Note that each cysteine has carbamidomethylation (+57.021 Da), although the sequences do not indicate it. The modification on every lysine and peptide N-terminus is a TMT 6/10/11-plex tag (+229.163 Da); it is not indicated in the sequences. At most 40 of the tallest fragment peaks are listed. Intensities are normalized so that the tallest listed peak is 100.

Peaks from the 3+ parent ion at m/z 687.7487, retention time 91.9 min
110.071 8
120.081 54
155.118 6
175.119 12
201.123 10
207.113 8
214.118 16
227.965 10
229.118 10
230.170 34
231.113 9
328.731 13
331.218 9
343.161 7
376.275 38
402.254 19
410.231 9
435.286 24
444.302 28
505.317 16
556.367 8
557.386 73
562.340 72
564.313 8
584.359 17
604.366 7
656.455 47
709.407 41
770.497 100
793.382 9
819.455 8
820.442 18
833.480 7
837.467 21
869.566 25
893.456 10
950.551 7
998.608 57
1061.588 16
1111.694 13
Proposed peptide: TILVNVELIQFGEK
Probability correct: 99%
Mods: only the fixed ones
Intensity explained: 79%
Bond coverage: 13 of 13
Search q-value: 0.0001
Source protein: LD30155p (lost, Q9VN21)
Location: 485-498
Interpreted peaks:
- imm F, 120.081
- internal VE-CO, 201.123
- internal VN, 214.118
- internal VE, 229.118
- whole tag, 230.170
- b1, 331.218
- internal NVE, 343.161
- y1, 376.275
- y5-H2O 2+, 410.231
- b2, 444.302
- y2, 505.317
- b3, 557.386
- y3, 562.340
- b4, 656.455
- y4, 709.407
- b5, 770.497
- y5-H2O, 819.455
- y5-NH3, 820.442
- y5, 837.467
- b6, 869.566
- y6, 950.551
- b7, 998.608
- b8, 1111.694

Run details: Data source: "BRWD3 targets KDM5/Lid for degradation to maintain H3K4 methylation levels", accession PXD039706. This sample is of Drosophila melanogaster origin. Sample conditions: material: embryos; time: 18-24 h after egg laying; extract: anti-HA immunoprecipitation; mixed conditions: BRWD3-HA IP and Oregon-R control IP, 3 replicates each. Protein cleavage by trypsin. Which instrument and fragmentation? Orbitrap Fusion and HCD.